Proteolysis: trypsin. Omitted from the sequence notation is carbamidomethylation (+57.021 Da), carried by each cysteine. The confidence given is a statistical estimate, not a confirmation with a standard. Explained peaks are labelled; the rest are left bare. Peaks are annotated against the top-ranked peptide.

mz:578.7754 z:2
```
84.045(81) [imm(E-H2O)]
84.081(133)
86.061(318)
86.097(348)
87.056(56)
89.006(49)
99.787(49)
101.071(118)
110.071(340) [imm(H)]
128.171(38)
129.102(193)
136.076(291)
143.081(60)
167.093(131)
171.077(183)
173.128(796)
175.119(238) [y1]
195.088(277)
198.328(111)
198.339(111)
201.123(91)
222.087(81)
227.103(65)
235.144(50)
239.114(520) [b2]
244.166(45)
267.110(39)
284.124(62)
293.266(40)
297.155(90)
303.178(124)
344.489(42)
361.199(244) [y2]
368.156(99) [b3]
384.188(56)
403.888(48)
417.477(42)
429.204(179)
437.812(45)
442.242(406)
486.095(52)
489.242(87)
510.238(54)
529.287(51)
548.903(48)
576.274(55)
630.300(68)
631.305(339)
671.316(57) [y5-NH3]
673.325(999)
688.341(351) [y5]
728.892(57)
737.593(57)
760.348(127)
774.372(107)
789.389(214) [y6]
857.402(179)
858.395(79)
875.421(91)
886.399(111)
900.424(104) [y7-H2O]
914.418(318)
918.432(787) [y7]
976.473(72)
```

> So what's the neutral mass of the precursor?
(m/z − 1.00728) × 2 = 1155.536 Da.

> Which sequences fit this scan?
{"THETPTEWR": "near certain, 99%"}

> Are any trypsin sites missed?
The peptide contains none.

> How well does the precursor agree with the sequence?
Referenced to the computed m/z of 578.7727, the error is +4.6 ppm.

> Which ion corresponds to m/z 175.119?
m/z 175.119, ion y1, the last residue (R), charge 1+.